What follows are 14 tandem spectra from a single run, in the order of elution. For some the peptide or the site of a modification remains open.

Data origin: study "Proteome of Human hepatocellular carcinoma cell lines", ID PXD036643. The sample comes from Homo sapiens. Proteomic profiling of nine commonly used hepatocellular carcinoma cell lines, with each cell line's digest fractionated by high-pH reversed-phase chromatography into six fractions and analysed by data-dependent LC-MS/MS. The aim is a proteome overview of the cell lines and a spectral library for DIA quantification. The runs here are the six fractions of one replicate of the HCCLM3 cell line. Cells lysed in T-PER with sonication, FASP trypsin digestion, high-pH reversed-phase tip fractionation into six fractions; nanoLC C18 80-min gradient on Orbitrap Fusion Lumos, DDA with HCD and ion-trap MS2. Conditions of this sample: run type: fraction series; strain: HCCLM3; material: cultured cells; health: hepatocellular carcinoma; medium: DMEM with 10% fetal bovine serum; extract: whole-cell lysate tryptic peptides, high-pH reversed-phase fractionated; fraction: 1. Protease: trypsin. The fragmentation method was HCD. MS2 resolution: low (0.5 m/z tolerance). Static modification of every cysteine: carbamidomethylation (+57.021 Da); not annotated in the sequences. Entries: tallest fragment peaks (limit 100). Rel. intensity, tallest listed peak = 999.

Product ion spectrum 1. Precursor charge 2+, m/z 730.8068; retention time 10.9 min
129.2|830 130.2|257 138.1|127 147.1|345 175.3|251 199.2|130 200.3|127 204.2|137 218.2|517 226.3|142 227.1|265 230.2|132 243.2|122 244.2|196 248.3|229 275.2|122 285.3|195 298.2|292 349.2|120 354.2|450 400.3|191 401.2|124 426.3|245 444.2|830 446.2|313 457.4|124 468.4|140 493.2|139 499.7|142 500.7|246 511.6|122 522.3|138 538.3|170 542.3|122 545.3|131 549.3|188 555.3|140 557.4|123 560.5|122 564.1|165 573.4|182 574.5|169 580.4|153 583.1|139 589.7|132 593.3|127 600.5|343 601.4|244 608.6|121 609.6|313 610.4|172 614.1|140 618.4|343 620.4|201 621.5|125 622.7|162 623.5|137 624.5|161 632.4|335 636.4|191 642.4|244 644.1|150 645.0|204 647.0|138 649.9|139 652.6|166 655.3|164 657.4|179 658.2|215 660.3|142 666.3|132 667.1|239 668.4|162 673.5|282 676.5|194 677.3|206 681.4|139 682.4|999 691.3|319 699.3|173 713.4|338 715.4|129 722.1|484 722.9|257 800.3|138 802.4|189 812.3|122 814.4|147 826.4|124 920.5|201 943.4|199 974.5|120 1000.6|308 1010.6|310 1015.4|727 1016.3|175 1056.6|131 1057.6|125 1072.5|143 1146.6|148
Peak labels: none
Best match: unidentified

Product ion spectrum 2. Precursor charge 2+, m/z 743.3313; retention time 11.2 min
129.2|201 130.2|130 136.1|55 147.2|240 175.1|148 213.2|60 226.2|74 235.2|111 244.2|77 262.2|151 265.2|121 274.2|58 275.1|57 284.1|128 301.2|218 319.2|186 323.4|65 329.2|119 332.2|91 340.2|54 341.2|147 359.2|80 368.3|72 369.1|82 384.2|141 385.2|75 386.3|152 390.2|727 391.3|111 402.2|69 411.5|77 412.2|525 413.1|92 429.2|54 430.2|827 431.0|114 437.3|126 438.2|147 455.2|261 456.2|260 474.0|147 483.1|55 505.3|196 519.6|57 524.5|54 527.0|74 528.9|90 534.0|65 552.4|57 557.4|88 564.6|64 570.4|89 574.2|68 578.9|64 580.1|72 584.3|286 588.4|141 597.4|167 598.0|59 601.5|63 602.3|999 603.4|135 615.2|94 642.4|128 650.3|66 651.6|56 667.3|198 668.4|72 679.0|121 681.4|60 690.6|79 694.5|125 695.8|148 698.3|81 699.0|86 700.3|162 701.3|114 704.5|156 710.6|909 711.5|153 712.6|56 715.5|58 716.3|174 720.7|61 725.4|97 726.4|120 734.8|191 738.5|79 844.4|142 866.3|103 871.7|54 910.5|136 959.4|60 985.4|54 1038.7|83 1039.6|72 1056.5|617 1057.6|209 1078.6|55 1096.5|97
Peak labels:
m/z 129.2: y_1-H2O
m/z 136.1: imm(Y)
m/z 147.2: y_1
m/z 244.2: y_2-H2O
m/z 262.2: y_2
m/z 265.2: a_2
m/z 319.2: y_3
m/z 390.2: y_4
m/z 391.3: y_4 13C
m/z 402.2: a_3
m/z 412.2: b_3-H2O
m/z 413.1: b_3-H2O 13C
m/z 430.2: b_3
m/z 431.0: b_3 13C
m/z 505.3: y_5
m/z 528.9: y_10(2+)
m/z 584.3: y_6-H2O or b_10(2+)
m/z 597.4: y_11(2+)
m/z 602.3: y_6
m/z 603.4: y_6 13C
m/z 679.0: y_12(2+)
m/z 698.3: y_7-H2O
m/z 716.3: y_7
m/z 844.4: y_8
m/z 866.3: b_7-H2O
m/z 959.4: y_9
m/z 1056.5: y_10
m/z 1057.6: y_10 13C
m/z 1078.6: b_9-H2O
m/z 1096.5: b_9
Best match: EYHPDKNPN[Deamidated]AGDK
Probability: 99%
Also possible: none

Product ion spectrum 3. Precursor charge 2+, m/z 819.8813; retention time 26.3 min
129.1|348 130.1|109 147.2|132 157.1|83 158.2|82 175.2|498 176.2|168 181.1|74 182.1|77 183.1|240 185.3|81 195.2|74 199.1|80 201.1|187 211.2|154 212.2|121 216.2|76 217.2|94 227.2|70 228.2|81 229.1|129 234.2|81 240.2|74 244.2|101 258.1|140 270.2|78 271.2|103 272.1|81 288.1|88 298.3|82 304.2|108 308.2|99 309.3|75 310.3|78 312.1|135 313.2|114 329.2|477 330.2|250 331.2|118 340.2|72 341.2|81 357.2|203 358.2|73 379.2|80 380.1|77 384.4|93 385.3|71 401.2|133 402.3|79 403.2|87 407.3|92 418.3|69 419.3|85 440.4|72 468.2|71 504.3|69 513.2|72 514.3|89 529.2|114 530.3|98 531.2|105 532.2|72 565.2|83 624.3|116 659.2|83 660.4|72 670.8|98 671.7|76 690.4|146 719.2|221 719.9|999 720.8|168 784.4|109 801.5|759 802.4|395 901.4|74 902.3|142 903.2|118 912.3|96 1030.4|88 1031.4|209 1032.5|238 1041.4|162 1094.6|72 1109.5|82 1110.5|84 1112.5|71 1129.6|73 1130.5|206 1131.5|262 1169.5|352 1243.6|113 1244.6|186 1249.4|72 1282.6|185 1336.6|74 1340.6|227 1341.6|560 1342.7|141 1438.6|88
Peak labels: none
Best match: none found

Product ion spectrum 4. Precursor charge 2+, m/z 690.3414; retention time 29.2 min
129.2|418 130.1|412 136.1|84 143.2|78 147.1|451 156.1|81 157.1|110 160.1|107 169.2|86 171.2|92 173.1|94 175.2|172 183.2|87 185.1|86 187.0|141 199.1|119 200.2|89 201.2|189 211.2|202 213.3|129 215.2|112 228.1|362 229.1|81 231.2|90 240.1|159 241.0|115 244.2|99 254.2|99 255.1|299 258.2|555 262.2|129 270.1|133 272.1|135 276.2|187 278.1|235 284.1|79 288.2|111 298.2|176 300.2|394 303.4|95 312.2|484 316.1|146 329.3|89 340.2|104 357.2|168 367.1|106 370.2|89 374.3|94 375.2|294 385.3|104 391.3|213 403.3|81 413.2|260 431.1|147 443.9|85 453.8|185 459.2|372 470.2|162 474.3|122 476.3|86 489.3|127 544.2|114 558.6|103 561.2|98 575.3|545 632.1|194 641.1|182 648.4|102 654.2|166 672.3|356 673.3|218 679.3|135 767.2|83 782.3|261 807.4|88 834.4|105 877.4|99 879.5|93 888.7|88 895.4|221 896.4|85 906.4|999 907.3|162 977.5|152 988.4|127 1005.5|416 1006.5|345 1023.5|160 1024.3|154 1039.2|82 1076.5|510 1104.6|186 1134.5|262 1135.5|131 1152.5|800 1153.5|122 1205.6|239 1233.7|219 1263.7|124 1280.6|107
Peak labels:
m/z 129.2: y_1-H2O
m/z 147.1: y_1
m/z 211.2: b_2-NH3
m/z 228.1: b_2
m/z 276.2: y_2
m/z 329.3: a_3
m/z 340.2: b_3-NH3
m/z 357.2: b_3
m/z 375.2: y_3
m/z 474.3: y_4
m/z 782.3: y_7
m/z 895.4: y_8
m/z 896.4: y_8 13C
m/z 906.4: b_8
m/z 907.3: b_8 13C
m/z 1005.5: b_9
m/z 1023.5: y_9
m/z 1104.6: b_10
m/z 1134.5: y_10-H2O
m/z 1152.5: y_10
m/z 1153.5: y_10 13C
m/z 1280.6: y_11
Best match: VQEQLGNDVVEK plus a sodium ion in place of a proton (+21.982 Da), site not determined
Probability: 90%
Also possible: none

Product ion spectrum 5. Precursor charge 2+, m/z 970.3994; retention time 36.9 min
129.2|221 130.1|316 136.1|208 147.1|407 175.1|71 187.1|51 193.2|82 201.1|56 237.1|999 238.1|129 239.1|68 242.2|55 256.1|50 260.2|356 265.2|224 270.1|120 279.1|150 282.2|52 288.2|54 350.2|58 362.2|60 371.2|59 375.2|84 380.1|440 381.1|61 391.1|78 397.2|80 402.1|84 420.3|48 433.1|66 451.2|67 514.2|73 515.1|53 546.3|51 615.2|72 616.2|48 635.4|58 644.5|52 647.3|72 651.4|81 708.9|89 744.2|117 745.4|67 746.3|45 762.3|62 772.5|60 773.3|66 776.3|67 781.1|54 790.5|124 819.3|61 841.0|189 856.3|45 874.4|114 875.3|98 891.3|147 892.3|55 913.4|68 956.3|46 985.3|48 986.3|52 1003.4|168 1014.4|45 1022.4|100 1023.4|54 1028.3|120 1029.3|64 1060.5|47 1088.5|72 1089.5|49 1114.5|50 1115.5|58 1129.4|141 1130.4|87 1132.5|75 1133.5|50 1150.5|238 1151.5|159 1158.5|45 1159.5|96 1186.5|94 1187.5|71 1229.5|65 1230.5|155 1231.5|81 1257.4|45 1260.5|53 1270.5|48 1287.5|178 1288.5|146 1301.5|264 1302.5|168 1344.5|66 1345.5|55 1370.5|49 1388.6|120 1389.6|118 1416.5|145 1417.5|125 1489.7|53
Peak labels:
m/z 129.2: y_1-H2O
m/z 130.1: y_1-NH3
m/z 136.1: imm(Y)
m/z 147.1: y_1
m/z 237.1: a_2
m/z 242.2: y_2-H2O
m/z 260.2: y_2
m/z 265.2: b_2
m/z 362.2: b_3-H2O
m/z 375.2: y_3
m/z 380.1: b_3
m/z 381.1: b_3 13C
m/z 433.1: b_4-H2O
m/z 451.2: b_4
m/z 762.3: a_7
m/z 773.3: y_6
m/z 790.5: b_7
m/z 841.0: b_14(2+)
m/z 874.4: y_7
m/z 985.3: y_8-H2O
m/z 986.3: y_8-NH3
m/z 1003.4: y_8
m/z 1132.5: y_9-H2O
m/z 1150.5: y_9
m/z 1151.5: y_9 13C
m/z 1270.5: y_10-NH3
m/z 1287.5: y_10
m/z 1288.5: y_10 13C
m/z 1370.5: y_11-H2O
m/z 1388.6: y_11
m/z 1389.6: y_11 13C
m/z 1489.7: y_12
Best match: TYDATTHFETTCDDIK plus a sodium ion in place of a proton (+21.982 Da), site not determined
Probability: 90%
Also possible: none

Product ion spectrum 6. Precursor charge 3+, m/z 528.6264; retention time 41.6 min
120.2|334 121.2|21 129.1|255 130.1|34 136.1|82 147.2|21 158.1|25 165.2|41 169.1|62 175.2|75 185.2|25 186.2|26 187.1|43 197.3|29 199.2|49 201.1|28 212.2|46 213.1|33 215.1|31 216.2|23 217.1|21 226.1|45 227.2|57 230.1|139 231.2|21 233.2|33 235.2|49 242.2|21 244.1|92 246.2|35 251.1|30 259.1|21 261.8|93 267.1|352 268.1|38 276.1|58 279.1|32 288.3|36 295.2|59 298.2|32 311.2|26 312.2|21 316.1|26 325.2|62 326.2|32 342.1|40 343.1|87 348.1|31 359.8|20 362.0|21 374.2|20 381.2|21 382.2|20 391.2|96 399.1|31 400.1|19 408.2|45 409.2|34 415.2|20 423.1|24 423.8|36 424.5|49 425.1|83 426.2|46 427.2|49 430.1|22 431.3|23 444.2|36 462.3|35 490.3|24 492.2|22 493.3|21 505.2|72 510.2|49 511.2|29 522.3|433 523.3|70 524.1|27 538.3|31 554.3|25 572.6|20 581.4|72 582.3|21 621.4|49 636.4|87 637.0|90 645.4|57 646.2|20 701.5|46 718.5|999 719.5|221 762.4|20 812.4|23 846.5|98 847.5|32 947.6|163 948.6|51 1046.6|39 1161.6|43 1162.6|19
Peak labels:
m/z 120.2: imm(F)
m/z 158.1: y_1-NH3
m/z 175.2: y_1
m/z 261.8: y_4(2+)
m/z 267.1: a_2
m/z 288.3: y_2
m/z 295.2: b_2
m/z 359.8: y_6(2+)
m/z 408.2: y_3-NH3
m/z 423.1: b_3
m/z 423.8: y_7(2+)
m/z 505.2: y_4-NH3
m/z 522.3: y_4
m/z 523.3: y_4 13C
m/z 538.3: b_4
m/z 581.4: y_10(2+)
m/z 621.4: y_5
m/z 636.4: y_11-H2O(2+)
m/z 645.4: y_11(2+)
m/z 718.5: y_6
m/z 719.5: y_6 13C
m/z 846.5: y_7
m/z 847.5: y_7 13C
m/z 947.6: y_8
m/z 948.6: y_8 13C
m/z 1046.6: y_9
m/z 1161.6: y_10
m/z 1162.6: y_10 13C
Best match: FFQDVTKPVPHLR
Probability: 99%
Also possible: none

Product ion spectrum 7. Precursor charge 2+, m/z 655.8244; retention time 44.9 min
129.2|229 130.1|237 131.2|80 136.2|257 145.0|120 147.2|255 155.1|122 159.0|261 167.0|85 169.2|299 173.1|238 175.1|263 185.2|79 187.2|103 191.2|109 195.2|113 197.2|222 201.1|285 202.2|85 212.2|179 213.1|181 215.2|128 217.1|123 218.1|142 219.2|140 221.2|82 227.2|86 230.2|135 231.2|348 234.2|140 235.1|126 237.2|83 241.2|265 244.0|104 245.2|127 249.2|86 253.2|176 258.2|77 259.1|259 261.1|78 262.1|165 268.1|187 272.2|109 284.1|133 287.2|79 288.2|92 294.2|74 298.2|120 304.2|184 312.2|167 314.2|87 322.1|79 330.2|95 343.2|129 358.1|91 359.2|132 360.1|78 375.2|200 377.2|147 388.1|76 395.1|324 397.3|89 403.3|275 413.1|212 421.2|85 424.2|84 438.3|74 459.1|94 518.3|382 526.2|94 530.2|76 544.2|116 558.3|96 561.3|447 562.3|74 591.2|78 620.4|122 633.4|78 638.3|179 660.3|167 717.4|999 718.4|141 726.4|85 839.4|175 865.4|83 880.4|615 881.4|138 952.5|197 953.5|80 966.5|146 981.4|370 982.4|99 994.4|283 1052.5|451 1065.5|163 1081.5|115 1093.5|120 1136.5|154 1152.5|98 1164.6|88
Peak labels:
m/z 130.1: y_1-NH3
m/z 147.2: y_1
m/z 159.0: b_2
m/z 201.1: y_2-NH3
m/z 212.2: b_3-H2O
m/z 218.1: y_2
m/z 230.2: b_3
m/z 359.2: b_4
m/z 558.3: y_5-NH3
m/z 620.4: y_11(2+)
m/z 726.4: y_6
m/z 839.4: y_7
m/z 865.4: b_8
m/z 952.5: y_8
m/z 953.5: y_8 13C
m/z 994.4: b_9
m/z 1081.5: y_9
m/z 1093.5: b_10
m/z 1152.5: y_10
m/z 1164.6: b_11
Best match: ASAELIEEEVAK with a sodium ion in place of a proton (+21.982 Da); the site is not settled
Probability: 90%
Also possible: none

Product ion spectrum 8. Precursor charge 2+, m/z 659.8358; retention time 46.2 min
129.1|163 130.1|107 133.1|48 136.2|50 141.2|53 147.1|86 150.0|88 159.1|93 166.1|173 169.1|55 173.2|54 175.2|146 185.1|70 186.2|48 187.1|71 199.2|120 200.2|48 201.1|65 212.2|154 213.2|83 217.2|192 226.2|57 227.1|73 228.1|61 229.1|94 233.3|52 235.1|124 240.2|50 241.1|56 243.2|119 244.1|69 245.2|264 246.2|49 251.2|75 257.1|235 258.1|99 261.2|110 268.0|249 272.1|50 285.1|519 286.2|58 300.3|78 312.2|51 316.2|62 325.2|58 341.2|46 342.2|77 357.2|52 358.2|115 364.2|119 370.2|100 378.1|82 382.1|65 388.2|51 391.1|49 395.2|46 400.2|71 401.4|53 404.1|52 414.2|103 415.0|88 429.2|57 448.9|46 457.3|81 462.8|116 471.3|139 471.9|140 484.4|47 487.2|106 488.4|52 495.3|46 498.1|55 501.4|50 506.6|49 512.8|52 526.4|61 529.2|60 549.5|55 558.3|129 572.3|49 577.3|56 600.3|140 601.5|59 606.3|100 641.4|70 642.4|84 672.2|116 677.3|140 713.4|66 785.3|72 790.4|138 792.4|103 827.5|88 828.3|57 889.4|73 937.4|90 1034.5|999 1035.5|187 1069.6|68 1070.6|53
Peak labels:
m/z 136.2: imm(Y)
m/z 175.2: y_1
m/z 257.1: a_2
m/z 272.1: y_2-NH3
m/z 285.1: b_2
m/z 364.2: b_3-H2O
m/z 382.1: b_3
m/z 529.2: b_4
m/z 606.3: y_5
m/z 642.4: b_5
m/z 677.3: y_6
m/z 713.4: b_6
m/z 790.4: y_7
m/z 937.4: y_8
m/z 1034.5: y_9
m/z 1035.5: y_9 13C
Best match: FHPFIAGPYNR
Probability: 99%
Also possible: none

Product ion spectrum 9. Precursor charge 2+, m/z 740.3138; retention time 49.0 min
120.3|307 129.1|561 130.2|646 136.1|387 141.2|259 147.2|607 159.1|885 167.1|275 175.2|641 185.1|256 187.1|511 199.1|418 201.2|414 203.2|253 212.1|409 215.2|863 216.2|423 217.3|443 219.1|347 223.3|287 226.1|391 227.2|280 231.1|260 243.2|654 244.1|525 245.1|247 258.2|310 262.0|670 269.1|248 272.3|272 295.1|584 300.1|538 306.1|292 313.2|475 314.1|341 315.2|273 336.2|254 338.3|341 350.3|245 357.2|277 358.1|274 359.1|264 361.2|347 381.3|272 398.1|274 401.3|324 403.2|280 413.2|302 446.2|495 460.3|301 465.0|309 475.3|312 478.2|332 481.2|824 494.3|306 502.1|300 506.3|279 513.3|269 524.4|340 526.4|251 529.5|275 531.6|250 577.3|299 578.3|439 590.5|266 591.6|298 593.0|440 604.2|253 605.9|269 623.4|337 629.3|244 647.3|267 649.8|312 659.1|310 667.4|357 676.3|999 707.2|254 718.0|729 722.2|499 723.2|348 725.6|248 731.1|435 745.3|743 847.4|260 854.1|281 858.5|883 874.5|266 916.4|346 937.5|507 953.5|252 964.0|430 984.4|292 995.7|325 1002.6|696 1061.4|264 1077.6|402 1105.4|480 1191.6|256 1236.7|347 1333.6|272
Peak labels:
m/z 120.3: imm(F)
m/z 129.1: y_1-H2O
m/z 136.1: imm(Y)
m/z 147.2: y_1
m/z 199.1: b_2-H2O
m/z 217.3: b_2
m/z 262.0: y_2
m/z 336.2: a_3
m/z 357.2: y_3-H2O
m/z 460.3: b_4-H2O
m/z 478.2: b_4
m/z 667.4: y_5
m/z 731.1: prec-H2O(2+)
m/z 1002.6: y_8
m/z 1105.4: b_9
m/z 1333.6: b_11
Best match: ESFNPESYELDK with a sodium ion in place of a proton (+21.982 Da) (unlocalised)
Probability: 90%
Also possible: none

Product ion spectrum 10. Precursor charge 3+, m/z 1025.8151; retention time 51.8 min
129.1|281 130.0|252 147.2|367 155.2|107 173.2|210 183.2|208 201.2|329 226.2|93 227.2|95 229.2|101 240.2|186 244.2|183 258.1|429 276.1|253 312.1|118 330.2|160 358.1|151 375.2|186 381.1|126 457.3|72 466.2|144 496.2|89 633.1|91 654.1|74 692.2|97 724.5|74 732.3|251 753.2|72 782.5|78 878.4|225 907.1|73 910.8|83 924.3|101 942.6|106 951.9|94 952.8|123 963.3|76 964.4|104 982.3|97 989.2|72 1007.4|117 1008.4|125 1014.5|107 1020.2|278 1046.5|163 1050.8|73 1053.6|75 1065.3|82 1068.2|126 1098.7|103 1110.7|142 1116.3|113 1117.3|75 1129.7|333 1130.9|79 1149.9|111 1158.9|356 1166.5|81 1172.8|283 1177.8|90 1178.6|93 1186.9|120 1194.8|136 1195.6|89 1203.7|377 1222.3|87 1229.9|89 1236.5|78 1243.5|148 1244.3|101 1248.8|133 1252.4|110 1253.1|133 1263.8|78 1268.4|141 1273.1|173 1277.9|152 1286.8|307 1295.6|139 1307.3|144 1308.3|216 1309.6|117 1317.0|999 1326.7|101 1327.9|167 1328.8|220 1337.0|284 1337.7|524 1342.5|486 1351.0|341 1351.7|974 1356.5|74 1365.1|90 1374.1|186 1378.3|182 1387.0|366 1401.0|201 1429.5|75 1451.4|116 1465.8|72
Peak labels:
m/z 147.2: y_1
m/z 173.2: a_2
m/z 183.2: b_2-H2O
m/z 201.2: b_2
m/z 276.1: y_2
m/z 312.1: b_3-H2O
m/z 330.2: b_3
m/z 375.2: y_3
m/z 633.1: b_11(2+)
m/z 692.2: b_6
m/z 732.3: y_6 or b_7-NH3
m/z 878.4: b_8
m/z 942.6: y_8
m/z 1007.4: b_9
m/z 1020.2: prec-H2O(3+)
m/z 1098.7: y_9
m/z 1116.3: b_20(2+)
m/z 1172.8: b_21(2+)
m/z 1236.5: a_11
m/z 1268.4: y_22(2+)
m/z 1286.8: b_23(2+)
m/z 1317.0: y_23(2+)
m/z 1326.7: y_11
m/z 1351.0: b_24(2+)
m/z 1374.1: y_24(2+)
m/z 1401.0: b_25(2+)
m/z 1429.5: y_25-H2O(2+)
Best match: EAENPEGEEKEAATLEVERPLPMEVEK and a sodium ion in place of a proton (+21.982 Da), position not fixed by the fragments
Probability: 90%
Also possible: none

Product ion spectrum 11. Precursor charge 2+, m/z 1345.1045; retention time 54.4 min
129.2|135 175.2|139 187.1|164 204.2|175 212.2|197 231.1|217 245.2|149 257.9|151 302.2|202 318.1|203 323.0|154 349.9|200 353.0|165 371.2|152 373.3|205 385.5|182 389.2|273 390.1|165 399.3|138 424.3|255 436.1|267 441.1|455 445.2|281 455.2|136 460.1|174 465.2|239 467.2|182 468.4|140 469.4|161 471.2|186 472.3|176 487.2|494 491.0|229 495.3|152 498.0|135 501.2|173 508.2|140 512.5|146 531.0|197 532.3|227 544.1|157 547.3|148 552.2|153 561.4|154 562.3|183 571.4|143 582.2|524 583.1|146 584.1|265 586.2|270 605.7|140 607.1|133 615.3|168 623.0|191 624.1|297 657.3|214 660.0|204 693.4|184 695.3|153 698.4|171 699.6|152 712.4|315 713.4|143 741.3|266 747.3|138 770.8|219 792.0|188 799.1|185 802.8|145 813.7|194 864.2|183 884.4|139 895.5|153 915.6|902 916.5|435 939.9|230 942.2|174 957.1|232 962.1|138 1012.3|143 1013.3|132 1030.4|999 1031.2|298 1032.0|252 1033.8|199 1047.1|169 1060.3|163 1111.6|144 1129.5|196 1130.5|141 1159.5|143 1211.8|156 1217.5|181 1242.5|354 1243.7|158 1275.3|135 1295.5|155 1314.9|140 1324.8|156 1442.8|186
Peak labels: none
Best match: no reliable match

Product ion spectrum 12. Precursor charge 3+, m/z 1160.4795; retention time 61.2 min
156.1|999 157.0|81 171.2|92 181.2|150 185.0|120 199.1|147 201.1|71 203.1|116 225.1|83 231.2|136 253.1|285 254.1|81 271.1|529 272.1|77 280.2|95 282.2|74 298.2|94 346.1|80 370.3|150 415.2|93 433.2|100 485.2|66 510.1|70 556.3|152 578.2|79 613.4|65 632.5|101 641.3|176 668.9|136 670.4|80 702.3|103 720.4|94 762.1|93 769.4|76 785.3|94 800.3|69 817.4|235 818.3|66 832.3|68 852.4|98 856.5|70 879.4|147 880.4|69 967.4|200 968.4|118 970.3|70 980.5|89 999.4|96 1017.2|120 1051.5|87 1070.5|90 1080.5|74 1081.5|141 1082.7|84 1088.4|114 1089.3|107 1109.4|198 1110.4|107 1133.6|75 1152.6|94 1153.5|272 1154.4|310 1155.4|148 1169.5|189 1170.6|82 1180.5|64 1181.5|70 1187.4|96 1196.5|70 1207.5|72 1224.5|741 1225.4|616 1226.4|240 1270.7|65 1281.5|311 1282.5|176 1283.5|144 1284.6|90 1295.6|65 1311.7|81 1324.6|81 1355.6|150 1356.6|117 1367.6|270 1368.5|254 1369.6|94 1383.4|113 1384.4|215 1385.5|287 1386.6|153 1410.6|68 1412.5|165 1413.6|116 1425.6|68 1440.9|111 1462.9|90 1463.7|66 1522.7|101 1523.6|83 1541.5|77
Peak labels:
m/z 156.1: y_1
m/z 203.1: a_2
m/z 231.2: b_2
m/z 253.1: y_2-H2O
m/z 271.1: y_2
m/z 346.1: b_3
m/z 370.3: y_3
m/z 415.2: b_4-H2O
m/z 433.2: b_4
m/z 556.3: y_5
m/z 578.2: y_10(2+)
m/z 641.3: b_11(2+)
m/z 702.3: b_6
m/z 800.3: b_7-NH3
m/z 817.4: b_7
m/z 818.3: b_7 13C
m/z 980.5: b_8
m/z 1081.5: a_9
m/z 1109.4: b_9
m/z 1110.4: b_9 13C
m/z 1154.4: y_10
m/z 1155.4: y_10 13C
m/z 1196.5: a_10
m/z 1224.5: b_10
m/z 1225.4: y_11
m/z 1226.4: y_11 13C
m/z 1281.5: b_11
m/z 1282.5: b_11 13C
m/z 1324.6: y_12
m/z 1412.5: b_12
m/z 1413.6: b_12 13C
m/z 1425.6: y_13
m/z 1522.7: y_14
m/z 1523.6: y_14 13C
m/z 1541.5: b_13
Best match: TEDSIRDYEDGMEVDTTPTVAGQFEDADVDH and a sodium ion in place of a proton (+21.982 Da), position not fixed by the fragments
Probability: 90%
Also possible: none

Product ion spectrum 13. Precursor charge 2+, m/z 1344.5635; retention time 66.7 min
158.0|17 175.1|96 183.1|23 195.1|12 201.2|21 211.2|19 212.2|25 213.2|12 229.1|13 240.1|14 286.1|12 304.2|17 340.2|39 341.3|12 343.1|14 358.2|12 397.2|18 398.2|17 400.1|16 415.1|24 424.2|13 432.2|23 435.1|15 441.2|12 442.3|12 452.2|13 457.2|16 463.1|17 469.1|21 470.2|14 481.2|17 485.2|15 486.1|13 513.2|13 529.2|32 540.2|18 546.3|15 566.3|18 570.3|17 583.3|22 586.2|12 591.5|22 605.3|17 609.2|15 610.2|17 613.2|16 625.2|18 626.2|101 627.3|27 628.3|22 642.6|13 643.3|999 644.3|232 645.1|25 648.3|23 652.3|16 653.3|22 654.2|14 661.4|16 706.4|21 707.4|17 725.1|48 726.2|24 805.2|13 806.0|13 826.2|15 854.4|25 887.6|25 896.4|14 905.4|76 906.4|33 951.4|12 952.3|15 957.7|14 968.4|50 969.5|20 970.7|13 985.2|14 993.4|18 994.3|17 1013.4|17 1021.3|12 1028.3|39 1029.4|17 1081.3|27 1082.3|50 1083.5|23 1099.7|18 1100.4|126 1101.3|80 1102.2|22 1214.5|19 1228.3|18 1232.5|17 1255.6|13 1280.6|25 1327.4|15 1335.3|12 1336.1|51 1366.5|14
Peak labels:
m/z 175.1: y_1
m/z 201.2: a_2
m/z 340.2: b_3-H2O
m/z 415.1: y_3-NH3
m/z 432.2: y_3
m/z 469.1: b_4-H2O
m/z 529.2: y_4-NH3
m/z 626.2: y_5-NH3
m/z 627.3: y_5-NH3 13C
m/z 643.3: y_5
m/z 644.3: y_5 13C
m/z 725.1: b_6
m/z 726.2: b_6 13C
m/z 854.4: b_7
m/z 905.4: y_7
m/z 906.4: y_7 13C
m/z 1082.3: b_9-H2O
m/z 1083.5: b_9-H2O 13C
m/z 1100.4: b_9
m/z 1101.3: b_9 13C
Best match: EVEETDEMDQVELVDFDPNQER with a sodium ion in place of a proton (+21.982 Da) (unlocalised)
Probability: 90%
Also possible: none

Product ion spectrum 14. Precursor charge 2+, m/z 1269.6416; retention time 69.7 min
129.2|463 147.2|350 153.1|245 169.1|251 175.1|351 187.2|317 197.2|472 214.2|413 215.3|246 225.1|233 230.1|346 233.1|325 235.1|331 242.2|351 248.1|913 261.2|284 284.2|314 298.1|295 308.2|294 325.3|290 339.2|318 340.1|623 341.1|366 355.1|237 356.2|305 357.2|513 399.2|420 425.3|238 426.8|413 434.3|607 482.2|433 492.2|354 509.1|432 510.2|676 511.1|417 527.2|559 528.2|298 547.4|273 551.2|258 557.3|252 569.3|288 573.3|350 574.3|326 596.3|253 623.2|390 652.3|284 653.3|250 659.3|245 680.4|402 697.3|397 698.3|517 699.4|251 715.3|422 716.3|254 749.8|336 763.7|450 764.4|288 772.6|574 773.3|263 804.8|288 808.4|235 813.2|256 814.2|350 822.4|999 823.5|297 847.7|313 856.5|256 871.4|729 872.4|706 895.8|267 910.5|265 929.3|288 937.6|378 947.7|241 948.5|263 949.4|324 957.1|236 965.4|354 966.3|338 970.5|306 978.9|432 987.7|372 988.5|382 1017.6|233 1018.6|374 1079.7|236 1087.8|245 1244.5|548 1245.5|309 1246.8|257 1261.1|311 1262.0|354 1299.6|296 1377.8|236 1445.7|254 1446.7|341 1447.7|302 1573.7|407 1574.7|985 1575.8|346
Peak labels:
m/z 147.2: y_1
m/z 214.2: a_2
m/z 225.1: b_2-NH3
m/z 242.2: b_2
m/z 248.1: y_2
m/z 339.2: b_3-H2O
m/z 340.1: b_3-NH3
m/z 357.2: b_3
m/z 434.3: y_4
m/z 527.2: b_5-H2O
m/z 547.4: y_5
m/z 698.3: b_7-NH3
m/z 699.4: b_7-NH3 13C
m/z 715.3: b_7
m/z 716.3: b_7 13C
m/z 948.5: b_9-NH3
m/z 965.4: b_9
m/z 1377.8: y_12
m/z 1573.7: y_14
Best match: QLDSTIGIHPVCAEVFTTLSVTK with a sodium ion in place of a proton (+21.982 Da) (unlocalised)
Probability: 90%
Also possible: none